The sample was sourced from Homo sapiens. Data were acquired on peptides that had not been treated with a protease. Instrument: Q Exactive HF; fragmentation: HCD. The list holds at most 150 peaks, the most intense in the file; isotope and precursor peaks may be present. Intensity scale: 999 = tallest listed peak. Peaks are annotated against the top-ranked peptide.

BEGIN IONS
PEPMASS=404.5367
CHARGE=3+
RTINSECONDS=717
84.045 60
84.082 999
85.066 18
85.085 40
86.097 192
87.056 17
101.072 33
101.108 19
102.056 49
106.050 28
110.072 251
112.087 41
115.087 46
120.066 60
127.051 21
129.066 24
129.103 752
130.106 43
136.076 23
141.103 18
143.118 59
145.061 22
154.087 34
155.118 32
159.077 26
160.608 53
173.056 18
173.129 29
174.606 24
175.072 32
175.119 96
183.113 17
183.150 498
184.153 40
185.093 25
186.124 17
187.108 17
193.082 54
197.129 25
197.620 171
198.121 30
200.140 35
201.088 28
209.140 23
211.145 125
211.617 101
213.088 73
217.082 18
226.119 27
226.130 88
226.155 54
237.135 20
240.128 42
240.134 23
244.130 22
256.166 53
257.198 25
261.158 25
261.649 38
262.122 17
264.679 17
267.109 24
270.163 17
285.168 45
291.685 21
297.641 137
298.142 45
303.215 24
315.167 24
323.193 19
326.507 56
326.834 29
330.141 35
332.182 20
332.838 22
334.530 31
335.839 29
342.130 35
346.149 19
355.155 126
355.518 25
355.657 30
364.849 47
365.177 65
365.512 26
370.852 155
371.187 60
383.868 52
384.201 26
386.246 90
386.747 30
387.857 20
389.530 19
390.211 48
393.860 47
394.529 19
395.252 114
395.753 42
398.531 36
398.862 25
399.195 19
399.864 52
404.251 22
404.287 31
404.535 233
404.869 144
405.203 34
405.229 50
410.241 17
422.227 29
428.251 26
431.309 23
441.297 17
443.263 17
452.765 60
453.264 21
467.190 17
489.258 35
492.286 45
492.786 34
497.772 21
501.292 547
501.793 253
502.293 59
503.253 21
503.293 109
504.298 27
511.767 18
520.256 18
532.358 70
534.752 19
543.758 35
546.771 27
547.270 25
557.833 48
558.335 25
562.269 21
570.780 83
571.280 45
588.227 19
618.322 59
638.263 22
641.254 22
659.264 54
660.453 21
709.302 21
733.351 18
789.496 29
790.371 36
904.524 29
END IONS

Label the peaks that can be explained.
- 120.07: y1 +T
- 390.21: y3 +RN
- 503.29: y4 +L
- 618.32: y5 +D
- 733.35: y6 +D
- 790.37: y7 +G
- 570.78: y10^2 +GRH
- 129.07: b2 +AG
- 285.17: b3 +R
- 422.23: b4 +H
- 211.62: b4^2
- 240.13: b5^2 +G
- 297.64: b6^2 +D
- 709.30: b7 +D
- 355.16: b7^2
- 546.77: b10^2 +LRN
- 102.06: y1-18
- 217.08: y2-17
- 562.27: y10-17^2
- 346.15: b7-18^2
- 101.07: a2
- 398.53: prec-18^3
- 404.54: prec^3
- 86.10: L/I immonium
- 87.06: N immonium
- 110.07: H immonium
- 112.09: R-17 immonium
- 298.14: b6^2 iso1
- 355.66: b7^2 iso1
- 398.86: prec-18^3 iso1
- 399.20: prec-18^3 iso2
- 404.87: prec^3 iso1
- 405.20: prec^3 iso2
- 504.30: y4 iso1
- 547.27: b10^2 iso1
- 571.28: y10^2 iso1

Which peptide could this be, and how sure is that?
AGRHGDDLRNT
Match confidence: 99%
Likely also present: PLPDEKTKKR, charge 3, m/z 404.58; its peaks: y1 175.12, b2 211.15, y2 303.22, y3 431.31, y4 532.36, y5 660.45, y6 789.50, y7 904.52